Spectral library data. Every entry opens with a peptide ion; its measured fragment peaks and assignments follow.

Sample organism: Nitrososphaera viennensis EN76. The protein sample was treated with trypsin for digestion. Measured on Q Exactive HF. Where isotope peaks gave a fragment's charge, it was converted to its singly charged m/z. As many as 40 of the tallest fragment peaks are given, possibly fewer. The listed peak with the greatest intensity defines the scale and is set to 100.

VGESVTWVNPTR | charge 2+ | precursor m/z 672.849
102.055	8	E immonium
120.081	4	?
129.102	15	a2
157.097	11	b2
158.964	4	?
175.119	5	y1
187.071	4	GE internal
187.144	4	?
197.092	8	?
201.087	4	?
212.103	9	NP internal
254.150	5	?
255.145	7	?
256.092	4	GES-H2O internal
261.156	9	?
272.159	5	?
274.103	6	GES internal
286.139	10	b3
316.114	4	?
325.187	5	?
355.161	11	b4-H2O
373.172	8	b4
373.219	12	y3
426.234	6	?
444.246	4	?
487.262	21	y4
586.330	23	y5
702.414	4	?
772.410	39	y6
773.316	5	?
873.443	6	?
873.455	100	y7
886.498	7	?
959.512	11	?
972.525	17	y8
1001.424	5	?
1059.557	23	y9
1084.538	10	?
1231.533	5	?
1245.620	10	y11
Estimated confidence: 0.99

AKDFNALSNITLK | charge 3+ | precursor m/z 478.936
120.081	17	F immonium
129.102	28	y1-H2O
130.086	7	y1-NH3
136.076	11	?
147.113	16	y1
158.964	16	?
175.119	7	?
202.082	11	SN internal
209.975	6	?
209.987	12	?
235.107	9	?
260.197	10	y2
266.132	5	?
279.132	11	?
315.166	12	b3
315.647	6	b6-NH3++
335.681	6	?
360.979	5	?
361.244	21	y3
377.146	5	DFN internal
398.203	14	?
416.214	8	SNIT internal
448.181	8	DFNA internal
460.824	13	?
474.329	6	y4
496.835	14	?
511.285	6	?
559.251	10	b5-NH3
576.277	10	b5
588.371	15	y5
602.292	13	?
629.305	5	b6-H2O
630.286	21	b6-NH3
647.315	40	b6
675.402	100	y6
715.376	15	?
770.401	5	?
788.486	10	y7
857.416	6	?
956.350	24	?
Estimated confidence: 0.99

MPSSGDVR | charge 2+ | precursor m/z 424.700
64.978	21	?
70.066	37	P immonium
71.086	5	?
72.081	2	V immonium
84.081	5	?
85.101	4	?
86.097	6	?
104.053	33	M immonium
115.087	5	?
129.102	7	?
136.076	11	?
143.082	3	?
155.071	5	?
157.097	5	PS-CO internal
158.964	100	?
175.119	6	y1
181.097	3	?
183.149	4	?
185.092	4	PS internal
199.108	3	?
201.106	4	a2
274.187	39	y2
330.917	3	?
348.926	3	?
400.230	5	?
401.233	7	?
406.845	5	?
407.829	4	?
444.172	6	PSSGD internal
446.235	3	y4
501.314	6	?
533.267	9	y5
533.331	4	?
561.325	6	?
574.206	3	?
620.299	23	y6
627.328	7	?
684.349	6	?
717.351	49	y7
847.382	4	?
Estimated confidence: 0.99

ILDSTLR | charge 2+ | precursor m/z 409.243
64.978	2	?
69.070	3	?
70.066	3	?
72.081	21	?
84.081	2	?
86.097	100	L/I immonium
120.081	13	?
129.102	2	?
136.076	3	?
143.118	13	?
147.113	4	?
158.964	15	?
171.112	3	?
171.149	3	?
175.119	6	y1
191.118	3	?
199.180	31	a2
201.123	15	LD-CO internal
210.880	2	?
218.150	2	?
219.113	2	?
227.175	5	b2
229.118	3	LD internal
260.197	2	?
271.176	2	y2-NH3
294.666	2	?
316.113	3	?
332.950	2	?
343.234	5	?
399.186	2	?
433.172	2	?
476.282	21	y4
524.328	2	?
573.298	2	y5-H2O
588.325	4	?
591.309	58	y5
646.339	4	?
704.393	25	y6
720.355	4	?
812.390	2	?
Estimated confidence: 0.99